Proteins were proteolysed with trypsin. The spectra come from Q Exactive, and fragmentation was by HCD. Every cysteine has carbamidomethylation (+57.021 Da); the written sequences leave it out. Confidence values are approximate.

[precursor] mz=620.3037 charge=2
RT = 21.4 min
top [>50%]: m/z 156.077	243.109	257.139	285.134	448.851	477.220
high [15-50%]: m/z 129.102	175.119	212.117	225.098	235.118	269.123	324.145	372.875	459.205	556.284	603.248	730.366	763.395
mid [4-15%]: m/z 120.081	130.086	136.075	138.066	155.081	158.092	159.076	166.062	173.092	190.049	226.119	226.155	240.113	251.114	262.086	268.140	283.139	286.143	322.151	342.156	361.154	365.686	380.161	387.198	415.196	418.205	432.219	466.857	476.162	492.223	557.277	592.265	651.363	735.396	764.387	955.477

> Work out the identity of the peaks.
y1 +H (156.077), y2 +S (243.109), y4 +PH (477.220), y7 +PGV (730.366), y7 2+ (365.686), y10 +GPA (955.477), b2 +HF (285.134), b3 +G (342.156), b8 (763.395), y1-H2O (138.066), y2-H2O (225.098), y4-H2O (459.205), b3-H2O (324.145), a2 (257.139), a8 (735.396), int. GP (155.081), int. GPA (226.119), int. PH (235.118), int. PHS (322.151), immonium F (120.081)

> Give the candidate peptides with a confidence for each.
{"HFGPAPGVPHSH": 0.99}

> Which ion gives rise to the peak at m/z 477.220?
The signal at m/z 477.220 corresponds to y4, namely the last 4 residues (PHSH), charge 1+.